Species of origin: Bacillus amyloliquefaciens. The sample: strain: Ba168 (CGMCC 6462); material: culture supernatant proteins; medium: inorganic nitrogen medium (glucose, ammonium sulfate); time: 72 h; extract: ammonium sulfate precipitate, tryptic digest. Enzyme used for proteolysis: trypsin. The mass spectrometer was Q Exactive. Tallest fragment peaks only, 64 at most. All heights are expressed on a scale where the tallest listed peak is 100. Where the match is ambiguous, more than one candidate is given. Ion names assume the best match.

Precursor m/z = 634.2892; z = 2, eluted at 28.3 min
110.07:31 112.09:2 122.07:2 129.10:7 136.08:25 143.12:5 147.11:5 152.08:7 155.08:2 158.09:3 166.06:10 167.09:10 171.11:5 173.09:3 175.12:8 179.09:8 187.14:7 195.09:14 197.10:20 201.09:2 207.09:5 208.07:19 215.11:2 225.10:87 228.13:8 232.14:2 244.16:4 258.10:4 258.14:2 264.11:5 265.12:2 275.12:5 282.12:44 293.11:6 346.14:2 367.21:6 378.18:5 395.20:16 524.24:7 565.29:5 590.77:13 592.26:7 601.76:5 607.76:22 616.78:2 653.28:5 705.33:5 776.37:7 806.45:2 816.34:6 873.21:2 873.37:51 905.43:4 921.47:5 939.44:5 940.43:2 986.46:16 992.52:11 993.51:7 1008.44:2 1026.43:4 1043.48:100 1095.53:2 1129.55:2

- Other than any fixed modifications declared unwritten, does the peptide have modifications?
  None.

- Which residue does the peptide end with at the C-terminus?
  Arginine (R).

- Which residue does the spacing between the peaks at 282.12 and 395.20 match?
  Observed 113.08, residue mass 113.08, matched to leucine or isoleucine (L/I).

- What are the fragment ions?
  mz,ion
110.07,imm(H)
112.09,imm(R-NH3)
136.08,imm(Y)
143.12,internal GI-CO
158.09,y1-NH3
167.09,internal HG-CO
171.11,internal GI
175.12,y1
195.09,internal HG
197.10,a2
207.09,b2-H2O
215.11,y2-NH3
225.10,b2
228.13,internal GIG
232.14,y2
264.11,b3-H2O
265.12,internal YE-CO
282.12,b3
293.11,internal YE
367.21,a4
378.18,y3-NH3
395.20,b4
524.24,y4
590.77,y10(2+)
653.28,y5
873.37,b8
986.46,y8
1043.48,y9

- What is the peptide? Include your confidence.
  SHGIGYEEYGR [99%]

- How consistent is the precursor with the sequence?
  We calculate m/z 634.2887, so the error is +0.7 ppm.

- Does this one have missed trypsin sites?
  No, none.

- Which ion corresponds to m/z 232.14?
  Identity of m/z 232.14: y2 - the last 2 residues (GR), charge 1+.